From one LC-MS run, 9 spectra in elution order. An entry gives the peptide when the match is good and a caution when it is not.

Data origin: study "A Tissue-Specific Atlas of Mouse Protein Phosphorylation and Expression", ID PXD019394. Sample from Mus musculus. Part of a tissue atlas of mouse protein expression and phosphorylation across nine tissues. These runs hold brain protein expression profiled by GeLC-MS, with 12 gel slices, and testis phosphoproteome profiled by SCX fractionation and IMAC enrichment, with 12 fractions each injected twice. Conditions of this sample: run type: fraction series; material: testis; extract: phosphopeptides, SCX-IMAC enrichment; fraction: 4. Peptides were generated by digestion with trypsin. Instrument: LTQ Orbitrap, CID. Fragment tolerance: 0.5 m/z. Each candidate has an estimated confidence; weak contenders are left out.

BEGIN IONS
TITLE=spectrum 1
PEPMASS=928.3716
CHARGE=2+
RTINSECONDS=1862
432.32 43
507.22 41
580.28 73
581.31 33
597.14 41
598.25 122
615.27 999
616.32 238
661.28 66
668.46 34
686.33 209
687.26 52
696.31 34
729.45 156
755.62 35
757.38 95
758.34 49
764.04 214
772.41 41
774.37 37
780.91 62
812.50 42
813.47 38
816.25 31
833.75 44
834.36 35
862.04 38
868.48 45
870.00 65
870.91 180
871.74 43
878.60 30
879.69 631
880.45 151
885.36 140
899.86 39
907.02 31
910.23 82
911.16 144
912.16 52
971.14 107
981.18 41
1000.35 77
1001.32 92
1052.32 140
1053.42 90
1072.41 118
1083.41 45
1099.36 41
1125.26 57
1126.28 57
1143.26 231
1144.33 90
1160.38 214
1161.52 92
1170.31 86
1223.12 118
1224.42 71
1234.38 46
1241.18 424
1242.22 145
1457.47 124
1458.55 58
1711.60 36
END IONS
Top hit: AC(cam)S(ph)PSLC(cam)DQAAPQENK
Probability: 98%
Other contenders: none
Calculated monoisotopic mass: 1854.7278 Da | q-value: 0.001 | Precursor neutral mass: 1854.729 Da
Identified fragments: y5 615.27, y6 686.33, y7 757.38, y8 885.36, y9 1000.35, y10 1160.38, y13 1457.47, y13(2+) 729.45, b6 696.31, b8 971.14, b9 1099.36, b10 1170.31, b11 1241.18, y5-H2O 597.14, y14-H3PO4(2+) 764.04, b9-H3PO4 1001.32, b10-H3PO4 1072.41, b11-NH3 1224.42, b6-H3PO4 or y5-NH3 598.25, b11-H3PO4 or y10-NH3 1143.26, precursor-H3PO4(2+) 879.69, y5 isotope 616.32, y6 isotope 687.26, y10 isotope 1161.52, b11 isotope 1242.22, y13 isotope 1458.55

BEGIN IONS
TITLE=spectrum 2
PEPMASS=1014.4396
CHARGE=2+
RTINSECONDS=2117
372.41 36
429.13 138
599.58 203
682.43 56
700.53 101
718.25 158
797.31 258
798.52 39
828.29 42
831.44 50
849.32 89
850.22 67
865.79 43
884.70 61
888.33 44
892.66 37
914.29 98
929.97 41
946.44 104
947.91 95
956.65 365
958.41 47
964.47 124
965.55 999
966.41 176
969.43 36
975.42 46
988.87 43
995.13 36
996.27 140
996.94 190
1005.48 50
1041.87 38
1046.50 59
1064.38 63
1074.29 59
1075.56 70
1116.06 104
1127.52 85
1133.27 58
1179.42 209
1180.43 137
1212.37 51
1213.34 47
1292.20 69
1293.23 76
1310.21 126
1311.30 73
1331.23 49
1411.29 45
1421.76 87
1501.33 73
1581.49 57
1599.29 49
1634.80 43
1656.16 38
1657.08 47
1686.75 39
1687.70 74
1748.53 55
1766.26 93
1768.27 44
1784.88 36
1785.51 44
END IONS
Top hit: LSGDSEEMSQS(ph)PTGLGQPK
Probability: 98%
Other contenders: none
Calculated monoisotopic mass: 2026.8555 Da | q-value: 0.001 | Precursor neutral mass: 2026.865 Da
Identified fragments: y3 372.41, y4 429.13, y6 599.58, y7 700.53, y8 797.31, y9 964.47, y11 1179.42, y15(2+) 828.29, y17(2+) 914.29, b7 718.25, b8 849.32, b10 1064.38, y7-H2O 682.43, y9-H2O 946.44, y10-NH3 1075.56, y12-H3PO4 1212.37, b8-H2O 831.44, b10-H2O 1046.50, b11-H3PO4 1133.27, b15-H2O 1581.49, b17-H3PO4 1686.75, b12-H2O or y12 1310.21, precursor-H3PO4(2+) 965.55, precursor-H2O(2+) 1005.48, y11 isotope 1180.43

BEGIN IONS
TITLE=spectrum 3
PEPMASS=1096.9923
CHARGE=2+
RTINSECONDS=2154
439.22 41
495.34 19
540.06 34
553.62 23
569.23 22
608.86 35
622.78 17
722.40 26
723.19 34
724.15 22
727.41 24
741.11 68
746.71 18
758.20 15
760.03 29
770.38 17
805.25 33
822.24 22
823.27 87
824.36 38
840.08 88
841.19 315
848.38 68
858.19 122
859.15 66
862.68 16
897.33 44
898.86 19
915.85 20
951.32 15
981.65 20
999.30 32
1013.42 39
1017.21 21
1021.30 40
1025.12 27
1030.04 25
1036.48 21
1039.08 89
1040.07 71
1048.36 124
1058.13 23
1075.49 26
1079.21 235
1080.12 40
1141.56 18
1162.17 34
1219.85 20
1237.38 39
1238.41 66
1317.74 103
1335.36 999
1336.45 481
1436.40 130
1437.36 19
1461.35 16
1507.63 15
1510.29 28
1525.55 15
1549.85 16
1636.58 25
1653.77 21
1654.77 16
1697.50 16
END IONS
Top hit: AVTENELTPPQDETQTS(ph)PR
Probability: 95%
Other contenders: none
Calculated monoisotopic mass: 2191.9634 Da | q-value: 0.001 | Precursor neutral mass: 2191.970 Da
Identified fragments: y3 439.22, y4 540.06, y8 1013.42, y10 1238.41, y11 1335.36, y12 1436.40, b8 858.19, b14 1525.55, b15 1653.77, y11-H3PO4 1237.38, b8-NH3 841.19, b15-NH3 1636.58, y14(2+) or b8-H2O 840.08, precursor-H3PO4(2+) 1048.36, b8 isotope 859.15, y11 isotope 1336.45, y12 isotope 1437.36, b15 isotope 1654.77

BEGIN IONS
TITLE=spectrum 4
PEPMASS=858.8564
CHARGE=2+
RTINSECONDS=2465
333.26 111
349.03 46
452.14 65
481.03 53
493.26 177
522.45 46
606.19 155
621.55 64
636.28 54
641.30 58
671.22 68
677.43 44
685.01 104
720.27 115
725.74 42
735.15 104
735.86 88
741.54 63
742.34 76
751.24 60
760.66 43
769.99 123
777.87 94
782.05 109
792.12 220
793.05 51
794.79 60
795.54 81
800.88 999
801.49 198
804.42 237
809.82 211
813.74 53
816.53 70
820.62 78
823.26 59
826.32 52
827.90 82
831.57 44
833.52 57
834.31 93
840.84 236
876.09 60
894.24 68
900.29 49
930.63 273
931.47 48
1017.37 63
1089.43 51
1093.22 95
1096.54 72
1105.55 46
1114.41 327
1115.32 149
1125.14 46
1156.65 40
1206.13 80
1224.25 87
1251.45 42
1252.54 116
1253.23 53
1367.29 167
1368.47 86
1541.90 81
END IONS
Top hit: SC(cam)TSS(ph)PSPLNLC(cam)SAR
Probability: 90%
Other contenders: none
Calculated monoisotopic mass: 1715.7008 Da | Precursor neutral mass: 1715.698 Da
Identified fragments: y3 333.26, y4 493.26, y5 606.19, y6 720.27, y7 833.52, y8 930.63, y9 1017.37, y10 1114.41, y11(2+) 641.30, y12(2+) 685.01, y13(2+) 735.15, b3 349.03, b11 1224.25, y10-H2O 1096.54, b10-H2O 1093.22, b12-NH3 1367.29, precursor-H3PO4(2+) 809.82, y8 isotope 931.47, y10 isotope 1115.32

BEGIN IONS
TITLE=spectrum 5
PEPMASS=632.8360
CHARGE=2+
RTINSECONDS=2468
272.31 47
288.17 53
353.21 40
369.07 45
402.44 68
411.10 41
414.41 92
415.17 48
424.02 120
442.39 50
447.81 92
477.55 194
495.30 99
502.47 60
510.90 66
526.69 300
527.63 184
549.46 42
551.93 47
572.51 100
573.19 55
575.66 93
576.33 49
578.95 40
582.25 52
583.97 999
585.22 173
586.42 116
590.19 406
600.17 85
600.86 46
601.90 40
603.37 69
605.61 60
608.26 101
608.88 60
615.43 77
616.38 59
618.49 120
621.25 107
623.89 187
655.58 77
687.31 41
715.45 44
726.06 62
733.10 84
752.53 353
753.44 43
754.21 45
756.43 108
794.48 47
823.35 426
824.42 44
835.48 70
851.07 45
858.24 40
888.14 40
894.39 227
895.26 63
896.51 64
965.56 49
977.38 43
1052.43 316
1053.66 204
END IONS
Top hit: LVSAAAS(ph)PSLIR
Probability: 95%
Other contenders: none
Calculated monoisotopic mass: 1263.6588 Da | Precursor neutral mass: 1263.657 Da
Identified fragments: y2 288.17, y5 585.22, y6 752.53, y7 823.35, y8 894.39, y8(2+) 447.81, y9 965.56, y10 1052.43, y10(2+) 526.69, y11(2+) 576.33, b10 977.38, b4-H2O 353.21, b6-H2O 495.30, b7-H3PO4 582.25, precursor-H3PO4(2+) 583.97, precursor-H2O(2+) 623.89, y6 isotope 753.44, y7 isotope 824.42, y8 isotope 895.26

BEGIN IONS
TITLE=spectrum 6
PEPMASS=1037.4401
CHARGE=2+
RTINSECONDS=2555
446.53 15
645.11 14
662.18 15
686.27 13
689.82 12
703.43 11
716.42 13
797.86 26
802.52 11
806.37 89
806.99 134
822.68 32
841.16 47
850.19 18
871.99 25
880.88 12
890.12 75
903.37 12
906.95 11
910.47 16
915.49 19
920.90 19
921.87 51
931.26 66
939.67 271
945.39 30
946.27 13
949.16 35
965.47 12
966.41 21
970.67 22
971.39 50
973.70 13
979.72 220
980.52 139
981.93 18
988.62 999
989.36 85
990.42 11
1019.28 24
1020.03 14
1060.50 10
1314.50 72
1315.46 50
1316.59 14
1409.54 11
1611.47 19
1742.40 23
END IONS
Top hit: S(ph)QS(ph)PSISHC(cam)QVEQLVSK
Probability: 80%
Other contenders: S(ph)QSPS(ph)ISHC(cam)QVEQLVSK 10%; SQS(ph)PS(ph)ISHC(cam)QVEQLVSK 5%
Positional isomers that this scan does not fully resolve.
Precursor neutral mass: 2072.866 Da
Identified fragments (best match): y6 703.43, y11 1314.50, y14(2+) 806.37, y15(2+) 890.12, y15-H3PO4(2+) 841.16, b6-H3PO4 662.18, b8-H2O 966.41, b14-H3PO4(2+) 822.68, b15-H3PO4(2+) 871.99, precursor-H3PO4(2+) 988.62, y11 isotope 1315.46

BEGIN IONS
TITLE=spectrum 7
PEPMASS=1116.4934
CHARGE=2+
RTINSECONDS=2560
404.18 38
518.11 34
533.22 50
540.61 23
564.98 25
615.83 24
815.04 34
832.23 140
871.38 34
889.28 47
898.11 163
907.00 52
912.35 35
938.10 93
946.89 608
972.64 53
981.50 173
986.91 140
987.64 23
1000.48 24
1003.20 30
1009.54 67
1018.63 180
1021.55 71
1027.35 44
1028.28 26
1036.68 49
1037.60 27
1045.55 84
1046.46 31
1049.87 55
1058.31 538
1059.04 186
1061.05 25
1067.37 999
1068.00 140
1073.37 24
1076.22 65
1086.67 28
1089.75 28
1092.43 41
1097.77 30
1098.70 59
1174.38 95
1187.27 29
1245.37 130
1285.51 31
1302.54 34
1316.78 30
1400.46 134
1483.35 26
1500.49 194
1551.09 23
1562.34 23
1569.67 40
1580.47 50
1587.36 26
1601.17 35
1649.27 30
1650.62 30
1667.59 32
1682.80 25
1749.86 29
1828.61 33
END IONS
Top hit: ATS(ph)PKS(ph)PSAALNDSLVEC(cam)PK
Probability: 70%
Other contenders: ATS(ph)PKSPS(ph)AALNDSLVEC(cam)PK 20%; other 10%
Positional isomers that this scan does not fully resolve.
Precursor neutral mass: 2230.972 Da
Identified fragments (best match): y3 404.18, y4 533.22, y7 832.23, y10 1174.38, y11 1245.37, y14 1500.49, y15 1667.59, y17(2+) 946.89, b5 564.98, b9 986.91, b10 1058.31, b12 1285.51, b13 1400.46, b17 1828.61, y15-H3PO4 1569.67, y15-NH3 1650.62, y17-H2O(2+) 938.10, y18-H3PO4(2+) 981.50, b8-H2O 898.11, b9-H3PO4 889.28, b11-H3PO4 1073.37, b12-H3PO4 1187.27, b13-H3PO4 1302.54, precursor-H3PO4(2+) 1067.37

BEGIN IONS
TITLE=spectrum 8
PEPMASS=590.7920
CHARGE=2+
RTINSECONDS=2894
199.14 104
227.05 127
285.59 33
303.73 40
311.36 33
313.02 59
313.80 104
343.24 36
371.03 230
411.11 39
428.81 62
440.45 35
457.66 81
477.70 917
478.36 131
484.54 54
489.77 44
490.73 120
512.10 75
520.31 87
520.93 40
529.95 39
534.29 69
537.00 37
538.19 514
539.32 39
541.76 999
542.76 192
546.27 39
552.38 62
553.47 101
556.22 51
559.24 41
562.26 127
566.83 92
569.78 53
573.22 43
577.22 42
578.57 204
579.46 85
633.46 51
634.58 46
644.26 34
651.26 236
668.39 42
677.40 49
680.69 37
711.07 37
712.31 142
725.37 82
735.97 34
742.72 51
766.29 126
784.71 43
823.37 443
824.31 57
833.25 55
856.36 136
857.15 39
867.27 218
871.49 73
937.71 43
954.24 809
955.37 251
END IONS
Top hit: LLMGDLS(ph)PVR
Probability: 99%
Other contenders: none
Calculated monoisotopic mass: 1179.5723 Da | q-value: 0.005 | Precursor neutral mass: 1179.569 Da
Identified fragments: y3 371.03, y4 538.19, y5 651.26, y6 766.29, y7 823.37, y8 954.24, y8(2+) 477.70, b2 227.05, y4-H2O 520.31, y5-H3PO4 553.47, y6-H3PO4 668.39, y7-H3PO4 725.37, y8-H3PO4 856.36, b5-H2O 512.10, b7-H3PO4 712.31, a2 199.14, precursor-H3PO4(2+) 541.76, y4 isotope 539.32, y7 isotope 824.31, y8 isotope 955.37

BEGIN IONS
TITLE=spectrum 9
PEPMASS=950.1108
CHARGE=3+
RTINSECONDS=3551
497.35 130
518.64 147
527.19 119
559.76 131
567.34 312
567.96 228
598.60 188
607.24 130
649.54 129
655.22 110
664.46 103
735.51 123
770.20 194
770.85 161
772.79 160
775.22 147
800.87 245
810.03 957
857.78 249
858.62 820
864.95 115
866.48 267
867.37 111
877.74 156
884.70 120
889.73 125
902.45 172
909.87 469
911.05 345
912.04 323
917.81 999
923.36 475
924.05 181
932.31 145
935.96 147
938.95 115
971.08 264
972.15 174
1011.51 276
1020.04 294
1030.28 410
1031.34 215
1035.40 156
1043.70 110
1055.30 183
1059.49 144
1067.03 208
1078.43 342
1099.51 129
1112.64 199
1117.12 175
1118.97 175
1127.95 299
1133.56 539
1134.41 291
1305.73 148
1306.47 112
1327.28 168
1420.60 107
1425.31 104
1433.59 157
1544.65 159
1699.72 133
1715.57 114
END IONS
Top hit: LHYT(ph)PPLQSPITDGDPLLGQS(ph)PWR
Probability: 80%
Other contenders: LHY(ph)TPPLQSPITDGDPLLGQS(ph)PWR 15%
Positional isomers that this scan does not fully resolve.
Precursor neutral mass: 2847.311 Da
Identified fragments (best match): y6 810.03, y7 923.36, y9 1133.56, y9(2+) 567.34, y11 1305.73, y12 1420.60, y15(2+) 866.48, y16(2+) 909.87, y20(2+) 1127.95, b7 902.45, b11(2+) 664.46, b13(2+) 772.79, b14(2+) 800.87, b15 1715.57, b15(2+) 858.62, b18(2+) 1020.04, b20(2+) 1112.64, y4-H3PO4 527.19, y5-H3PO4 655.22, y9-H3PO4 1035.40, b8-H3PO4 932.31, b18-H3PO4(2+) 971.08, y8(2+) or y9-H3PO4(2+) 518.64, b8 or y18(2+) 1030.28, precursor-H3PO4(3+) 917.81, y9 isotope 1134.41